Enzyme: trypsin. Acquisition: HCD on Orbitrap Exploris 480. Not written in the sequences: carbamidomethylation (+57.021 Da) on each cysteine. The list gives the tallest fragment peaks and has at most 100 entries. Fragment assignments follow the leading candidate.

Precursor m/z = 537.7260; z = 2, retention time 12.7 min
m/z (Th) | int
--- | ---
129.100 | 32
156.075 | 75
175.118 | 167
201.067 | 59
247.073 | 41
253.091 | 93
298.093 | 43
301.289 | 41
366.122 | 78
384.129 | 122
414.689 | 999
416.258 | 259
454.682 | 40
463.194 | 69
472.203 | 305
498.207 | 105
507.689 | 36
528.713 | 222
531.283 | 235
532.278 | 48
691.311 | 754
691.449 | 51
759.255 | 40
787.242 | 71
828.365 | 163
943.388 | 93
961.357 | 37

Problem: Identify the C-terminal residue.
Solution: The residue is arginine (R).

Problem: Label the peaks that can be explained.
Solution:
- 175.12: y1 +R
- 416.26: y4 +GAL
- 531.28: y5 +D
- 691.31: y6 +C
- 828.37: y7 +H
- 414.69: y7 2+
- 943.39: y8 +D
- 472.20: y8 2+
- 247.07: b2 +MD
- 384.13: b3 +H
- 787.24: b7
- 463.19: y8-H2O 2+
- 366.12: b3-H2O
- 528.71: precursor-H2O 2+
- 253.09: int DH
- 298.09: int HC

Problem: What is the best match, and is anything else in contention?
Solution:
1. MDHCDGALR (confidence 0.99)

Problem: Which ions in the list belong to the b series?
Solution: b2, b3 and b7.

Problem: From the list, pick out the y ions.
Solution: y1, y4, y5, y6, y7 and y8.

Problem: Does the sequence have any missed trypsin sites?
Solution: There are none.

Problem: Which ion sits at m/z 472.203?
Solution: The ion at m/z 472.203 is y8 2+, corresponding to the last 8 residues (DHCDGALR), charge 2+.